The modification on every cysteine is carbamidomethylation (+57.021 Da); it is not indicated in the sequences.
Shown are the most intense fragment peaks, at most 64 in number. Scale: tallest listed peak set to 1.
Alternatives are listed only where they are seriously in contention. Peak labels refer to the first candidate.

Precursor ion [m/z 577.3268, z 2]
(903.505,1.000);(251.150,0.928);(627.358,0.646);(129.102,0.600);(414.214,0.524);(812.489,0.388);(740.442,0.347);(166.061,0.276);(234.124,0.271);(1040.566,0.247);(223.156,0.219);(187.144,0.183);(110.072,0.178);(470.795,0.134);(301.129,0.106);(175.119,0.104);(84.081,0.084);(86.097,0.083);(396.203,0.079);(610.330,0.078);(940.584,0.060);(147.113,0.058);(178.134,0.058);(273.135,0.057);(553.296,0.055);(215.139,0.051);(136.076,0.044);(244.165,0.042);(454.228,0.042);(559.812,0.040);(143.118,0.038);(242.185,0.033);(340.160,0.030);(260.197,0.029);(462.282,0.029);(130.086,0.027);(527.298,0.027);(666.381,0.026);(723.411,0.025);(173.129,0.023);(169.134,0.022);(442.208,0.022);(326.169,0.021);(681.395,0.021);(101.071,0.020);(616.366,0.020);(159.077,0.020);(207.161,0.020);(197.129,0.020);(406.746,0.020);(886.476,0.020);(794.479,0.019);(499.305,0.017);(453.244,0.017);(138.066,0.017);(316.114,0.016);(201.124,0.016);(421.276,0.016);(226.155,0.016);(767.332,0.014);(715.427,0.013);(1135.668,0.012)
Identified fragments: 175.119 [y1 +R]; 627.358 [y5]; 740.442 [y6 +I]; 903.505 [y7 +Y]; 1040.566 [y8 +H]; 251.150 [b2 +LH]; 414.214 [b3 +Y]; 527.298 [b4 +I]; 610.330 [y5-NH3]; 723.411 [y6-NH3]; 886.476 [y7-NH3]; 396.203 [b3-H2O]; 223.156 [a2]; 499.305 [a4]; 273.135 [internal HY-CO]; 301.129 [internal HY]; 340.160 [internal PNQ]; 453.244 [internal IPNQ]; 86.097 [imm. L/I]; 101.071 [imm. Q]; 110.072 [imm. H]; 136.076 [imm. Y]
Peptide call: LHYIPNQLR - very strong
Formula: C53H84N16O13; Calculated monoisotopic mass: 1152.6404 Da; Precursor mass error: -1.2 ppm; Matched intensity: 63%; Cleavages seen: 5 of 8; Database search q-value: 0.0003; Measured neutral mass: 1152.639 Da; Residues the ladder does not order: P5-L8

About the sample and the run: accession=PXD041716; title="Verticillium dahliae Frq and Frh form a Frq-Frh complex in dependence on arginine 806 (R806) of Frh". Origin (species): Verticillium dahliae JR2. Recorded for this sample: strain: JR2; material: mycelium; medium: simulated xylem medium; time: 2 days; extract: GFP pull-down eluate. Digestion protease: trypsin. What were the spectra measured on? Q Exactive HF. Charge deconvolution was applied to those fragments whose charge was readable.